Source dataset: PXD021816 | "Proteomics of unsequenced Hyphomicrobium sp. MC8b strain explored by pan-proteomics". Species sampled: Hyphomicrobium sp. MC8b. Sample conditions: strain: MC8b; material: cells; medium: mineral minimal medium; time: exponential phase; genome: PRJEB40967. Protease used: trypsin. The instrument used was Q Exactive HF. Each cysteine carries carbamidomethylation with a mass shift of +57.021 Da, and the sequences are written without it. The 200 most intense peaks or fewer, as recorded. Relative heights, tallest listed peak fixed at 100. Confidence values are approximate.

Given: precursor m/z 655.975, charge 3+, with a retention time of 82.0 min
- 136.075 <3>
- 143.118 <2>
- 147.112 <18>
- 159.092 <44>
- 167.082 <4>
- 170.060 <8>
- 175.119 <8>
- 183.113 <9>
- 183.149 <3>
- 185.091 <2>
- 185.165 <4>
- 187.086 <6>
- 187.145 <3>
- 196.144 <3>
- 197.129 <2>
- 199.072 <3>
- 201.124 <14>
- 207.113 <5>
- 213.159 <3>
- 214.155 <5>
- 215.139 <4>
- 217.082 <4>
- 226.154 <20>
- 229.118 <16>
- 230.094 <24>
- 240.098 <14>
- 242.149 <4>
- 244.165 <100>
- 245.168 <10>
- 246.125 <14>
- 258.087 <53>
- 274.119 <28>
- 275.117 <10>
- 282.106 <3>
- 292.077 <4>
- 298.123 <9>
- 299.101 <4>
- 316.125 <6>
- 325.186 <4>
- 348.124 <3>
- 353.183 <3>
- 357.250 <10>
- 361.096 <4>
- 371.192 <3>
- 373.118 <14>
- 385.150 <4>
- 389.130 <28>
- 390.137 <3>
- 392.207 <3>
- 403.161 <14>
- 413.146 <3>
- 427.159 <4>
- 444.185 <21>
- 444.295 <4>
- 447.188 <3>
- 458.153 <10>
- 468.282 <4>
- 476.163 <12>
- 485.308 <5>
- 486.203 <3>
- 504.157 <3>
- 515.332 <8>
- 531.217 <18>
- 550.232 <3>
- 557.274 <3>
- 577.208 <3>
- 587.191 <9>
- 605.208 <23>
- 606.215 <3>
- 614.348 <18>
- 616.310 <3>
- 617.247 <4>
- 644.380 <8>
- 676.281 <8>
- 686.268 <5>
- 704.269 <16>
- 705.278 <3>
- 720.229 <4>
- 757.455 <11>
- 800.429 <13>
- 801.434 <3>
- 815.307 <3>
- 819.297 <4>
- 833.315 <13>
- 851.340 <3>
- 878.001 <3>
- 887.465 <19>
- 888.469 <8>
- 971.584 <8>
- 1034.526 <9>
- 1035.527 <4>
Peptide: IDPCMSEVFSWEQIPK
Estimated confidence: 0.99
PTMs: only the fixed ones; Elemental formula: C88H132N20O27S2; Calculated monoisotopic mass: 1964.9012 Da; Share of listed intensity explained: 61%
Fragment annotation: 147.112 [y1+] | 159.092 [immonium W] | 201.124 [a2+] | 226.154 [y2-H2O+] | 229.118 [b2+] | 244.165 [y2+] | 245.168 [y2+ isotope] | 348.124 [internal MSE] | 353.183 [internal EQI-H2O] | 357.250 [y3+] | 371.192 [internal EQI] | 373.118 [internal DPC] | 385.150 [internal SWE-H2O] | 389.130 [internal PCM] | 390.137 [internal PCM isotope] | 392.207 [y6-NH3++] | 403.161 [internal SWE] | 444.185 [internal WEQ] | 447.188 [internal MSEV] | 468.282 [y4-NH3+] | 476.163 [internal PCMS] | 485.308 [y4+] | 486.203 [b4+] | 504.157 [internal DPCM] | 531.217 [internal SWEQ] | 550.232 [internal FSWE] | 557.274 [internal WEQI] | 605.208 [internal PCMSE] | 606.215 [internal PCMSE isotope] | 614.348 [y5+] | 617.247 [b5+] | 676.281 [a6+] | 686.268 [b6-H2O+] | 704.269 [b6+] | 705.278 [b6+ isotope] | 800.429 [y6+] | 801.434 [y6+ isotope] | 815.307 [b7-H2O+] | 833.315 [b7+] | 887.465 [y7+] | 888.469 [y7+ isotope] | 1034.526 [y8+] | 1035.527 [y8+ isotope]